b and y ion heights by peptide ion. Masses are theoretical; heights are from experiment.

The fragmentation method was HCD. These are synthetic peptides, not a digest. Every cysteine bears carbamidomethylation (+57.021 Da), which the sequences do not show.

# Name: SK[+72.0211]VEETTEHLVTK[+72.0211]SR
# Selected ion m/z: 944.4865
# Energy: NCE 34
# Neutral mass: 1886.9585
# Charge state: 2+
Mass | relative abundance [%] | label
288.16 | 100.0 | b2
912.53 | 51.5 | y7
1501.75 | 42.5 | y12
563.31 | 40.2 | y4
1142.62 | 37.1 | y9
387.22 | 35.7 | b3
1243.66 | 35.4 | y10
662.38 | 31.8 | y5
775.47 | 27.7 | y6
1372.71 | 25.2 | y11
1600.82 | 24.7 | y13
1041.57 | 23.6 | y8
175.12 | 12.0 | y1
462.27 | 11.1 | y3
1113.51 | 11.0 | b9
262.15 | 10.9 | y2
800.91 | 10.2 | y13^2+
751.38 | 9.3 | y12^2+
1226.59 | 8.4 | b10
516.27 | 7.4 | b4
1325.66 | 6.3 | b11
622.34 | 5.9 | y10^2+
456.77 | 4.7 | y7^2+
645.31 | 3.6 | b5
847.40 | 2.8 | b7
746.36 | 2.7 | b6
976.45 | 2.7 | b8
900.97 | 2.7 | y14^2+

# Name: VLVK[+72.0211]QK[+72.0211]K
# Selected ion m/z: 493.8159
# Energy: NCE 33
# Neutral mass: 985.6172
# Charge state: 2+
Mass | relative abundance [%] | label
774.47 | 100.0 | y5
675.40 | 68.9 | y4
213.16 | 50.3 | b2
887.56 | 25.0 | y6
347.23 | 23.9 | y2
475.29 | 20.1 | y3
387.74 | 16.5 | y5^2+
444.28 | 8.3 | y6^2+
147.11 | 7.6 | y1
338.21 | 3.8 | y4^2+
312.23 | 1.5 | b3
512.34 | 0.9 | b4

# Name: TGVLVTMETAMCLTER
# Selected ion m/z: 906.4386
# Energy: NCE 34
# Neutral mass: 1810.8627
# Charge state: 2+
Mass | relative abundance [%] | label
405.21 | 100.0 | y3
175.12 | 80.4 | y1
371.23 | 63.7 | b4
1134.55 | 42.2 | b11
304.16 | 26.2 | y2
470.30 | 19.6 | b5

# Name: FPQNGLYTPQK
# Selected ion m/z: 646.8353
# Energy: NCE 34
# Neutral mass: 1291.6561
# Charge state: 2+
Mass | relative abundance [%] | label
372.22 | 100.0 | y3
147.11 | 51.1 | y1
920.48 | 36.9 | y8
573.30 | 29.6 | y10^2+
473.27 | 29.1 | y4
806.44 | 26.4 | y7
1048.54 | 23.8 | y9
245.13 | 18.6 | b2
636.34 | 15.2 | y5
275.17 | 13.7 | y2
657.34 | 9.9 | b6
487.23 | 8.4 | b4
373.19 | 8.3 | b3
820.40 | 8.0 | b7

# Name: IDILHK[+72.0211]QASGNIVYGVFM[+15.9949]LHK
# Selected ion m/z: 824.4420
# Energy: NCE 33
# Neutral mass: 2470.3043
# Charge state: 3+
Mass | relative abundance [%] | label
1010.51 | 100.0 | y8
1249.65 | 96.8 | b11
847.45 | 65.0 | y7
625.33 | 49.3 | b11^2+
681.87 | 40.6 | b12^2+
1109.58 | 36.6 | y9
991.56 | 29.6 | b8
920.52 | 29.0 | b7
1362.74 | 25.5 | b12
147.11 | 20.5 | y1
792.46 | 20.0 | b6
691.36 | 19.7 | y5
284.17 | 19.2 | y2
496.28 | 19.0 | b8^2+
592.35 | 14.4 | b5
1135.61 | 13.7 | b10
397.26 | 13.0 | y3
505.76 | 11.9 | y8^2+
229.12 | 11.7 | b2
544.29 | 11.7 | y4
1461.81 | 9.8 | b13
1078.59 | 9.5 | b9
1222.67 | 8.6 | y10
790.43 | 8.5 | y6
342.20 | 7.9 | b3
539.80 | 6.9 | b9^2+
840.43 | 6.6 | y15^2+
568.31 | 6.3 | b10^2+